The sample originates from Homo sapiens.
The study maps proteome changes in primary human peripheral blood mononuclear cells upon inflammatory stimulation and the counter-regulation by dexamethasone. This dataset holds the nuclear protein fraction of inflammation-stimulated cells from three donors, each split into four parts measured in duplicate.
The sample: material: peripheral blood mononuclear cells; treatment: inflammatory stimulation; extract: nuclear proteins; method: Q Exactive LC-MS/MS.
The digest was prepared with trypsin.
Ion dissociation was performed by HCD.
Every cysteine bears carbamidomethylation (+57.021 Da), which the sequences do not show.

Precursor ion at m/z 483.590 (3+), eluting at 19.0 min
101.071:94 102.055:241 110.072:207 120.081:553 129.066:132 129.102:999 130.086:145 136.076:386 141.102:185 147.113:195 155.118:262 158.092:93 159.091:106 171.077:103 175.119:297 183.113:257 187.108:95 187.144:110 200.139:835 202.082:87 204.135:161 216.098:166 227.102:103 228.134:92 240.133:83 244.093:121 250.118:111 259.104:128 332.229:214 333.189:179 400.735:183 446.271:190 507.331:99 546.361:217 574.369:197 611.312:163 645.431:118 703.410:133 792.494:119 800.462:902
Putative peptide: NIGSNYPEKLSAR (confidence 99%)
Modifications: none; Chemical formula: C62H101N19O21; Calculated monoisotopic mass: 1447.7419 Da; Protein: E3 ubiquitin-protein ligase RBBP6 (RBBP6, Q7Z6E9); Taxon: Homo sapiens
Matched peaks:
101.071 94 unknown
102.055 241 immonium E
110.072 207 unknown
120.081 553 unknown
129.066 132 unknown
129.102 999 unknown
130.086 145 unknown
136.076 386 immonium Y
141.102 185 unknown
147.113 195 unknown
155.118 262 unknown
158.092 93 y1-NH3
159.091 106 unknown
171.077 103 unknown
175.119 297 y1
183.113 257 unknown
187.108 95 unknown
187.144 110 unknown
200.139 835 a2
202.082 87 int. SN
204.135 161 unknown
216.098 166 unknown
227.102 103 int. PE
228.134 92 b2
240.133 83 unknown
244.093 121 unknown
250.118 111 unknown
259.104 128 int. GSN
332.229 214 unknown
333.189 179 y3
400.735 183 y7++
446.271 190 y4
507.331 99 unknown
546.361 217 unknown
574.369 197 y5
611.312 163 y11++
645.431 118 unknown
703.410 133 y6
792.494 119 unknown
800.462 902 y7